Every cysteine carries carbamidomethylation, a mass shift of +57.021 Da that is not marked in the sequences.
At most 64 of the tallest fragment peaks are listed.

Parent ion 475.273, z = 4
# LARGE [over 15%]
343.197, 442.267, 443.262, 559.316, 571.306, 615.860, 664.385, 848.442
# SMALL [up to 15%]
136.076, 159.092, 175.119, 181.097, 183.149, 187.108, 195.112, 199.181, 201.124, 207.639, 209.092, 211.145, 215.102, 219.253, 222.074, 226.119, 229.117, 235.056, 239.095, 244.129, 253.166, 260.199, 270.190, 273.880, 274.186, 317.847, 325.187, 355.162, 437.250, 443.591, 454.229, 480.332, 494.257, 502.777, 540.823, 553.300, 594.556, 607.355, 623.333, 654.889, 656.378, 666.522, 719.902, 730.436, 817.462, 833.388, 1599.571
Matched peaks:
- y1 +R, 175.12
- y2 +V, 274.19
- y3 +Y, 437.25
- y4 +W, 623.33
- y6 +PQ, 848.44
- y7++ +R, 502.78
- y8++ +L, 559.32
- y9++ +L, 615.86
- y10++ +P, 664.39
- y10+++, 443.26
- b2 +KD, 244.13
- b3 +V, 343.20
- b4 +V, 442.27
- b5 +E, 571.31
- y7-NH3++, 494.26
- y11-H2O++, 719.90
- b2-H2O, 226.12
- b3-H2O, 325.19
- b5-H2O, 553.30
- int(PL-CO), 183.15
- int(DV-CO), 187.11
- int(VE-CO), 201.12
- int(PL), 211.15
- int(DV), 215.10
- int(VE), 229.12
- int(PLLR), 480.33
- immonium Y, 136.08
- immonium W, 159.09
Best match: KDVVEPLLRPQWYVR
Confidence: 99%
Molecular formula: C89H140N24O22; Intensity explained: 83%; Precursor neutral mass: 1897.063 Da; Residues the ladder does not order: K1-D2, P10-Q11

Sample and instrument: Sample from Homo sapiens. Recorded for this sample: run type: fraction series; strain: Hep3B; material: cells; health: hepatocellular carcinoma; method: Q Exactive, data-dependent LC-MS/MS; fraction: fraction 14. The fragmentation method was HCD.